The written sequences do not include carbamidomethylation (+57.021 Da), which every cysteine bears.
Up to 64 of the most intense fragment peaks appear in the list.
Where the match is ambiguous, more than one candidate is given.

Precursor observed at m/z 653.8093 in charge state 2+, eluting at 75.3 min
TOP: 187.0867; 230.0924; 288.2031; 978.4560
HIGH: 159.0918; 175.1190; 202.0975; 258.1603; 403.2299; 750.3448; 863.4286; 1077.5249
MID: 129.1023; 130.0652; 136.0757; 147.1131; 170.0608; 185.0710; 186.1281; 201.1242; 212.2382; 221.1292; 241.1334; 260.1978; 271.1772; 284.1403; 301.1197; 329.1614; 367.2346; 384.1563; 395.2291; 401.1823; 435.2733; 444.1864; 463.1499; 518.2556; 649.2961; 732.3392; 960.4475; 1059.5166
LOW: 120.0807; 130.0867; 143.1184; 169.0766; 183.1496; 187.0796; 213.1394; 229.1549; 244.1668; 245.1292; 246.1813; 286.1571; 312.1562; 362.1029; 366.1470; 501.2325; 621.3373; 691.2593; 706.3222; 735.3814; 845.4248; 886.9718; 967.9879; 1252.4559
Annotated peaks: 175.1190 -> y1 +R, 288.2031 -> y2 +I, 403.2299 -> y3 +D, 518.2556 -> y4 +D, 649.2961 -> y5 +M, 750.3448 -> y6 +T, 863.4286 -> y7 +L, 978.4560 -> y8 +D, 1077.5249 -> y9 +V, 230.0924 -> b1 +(carb)-W, 329.1614 -> b2 +V, 444.1864 -> b3 +D, 271.1772 -> y2-17, 501.2325 -> y4-17, 732.3392 -> y6-18, 845.4248 -> y7-18, 960.4475 -> y8-18, 1059.5166 -> y9-18, 202.0975 -> a1, 362.1029 -> int. MDD, 463.1499 -> int. TMDD, 159.0918 -> immonium W
Shortlist:
- (carb)-WVDLTMDDIR	confident, 99%
Elemental formula: C56H87N15O19S | Calculated monoisotopic mass: 1305.6023 Da | Taxon: Homo sapiens | Precursor neutral mass: 1305.604 Da | Residues whose order the peaks leave open: none

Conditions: organism=Homo sapiens. The peptides result from digestion with trypsin. Note that fragmentation was by HCD.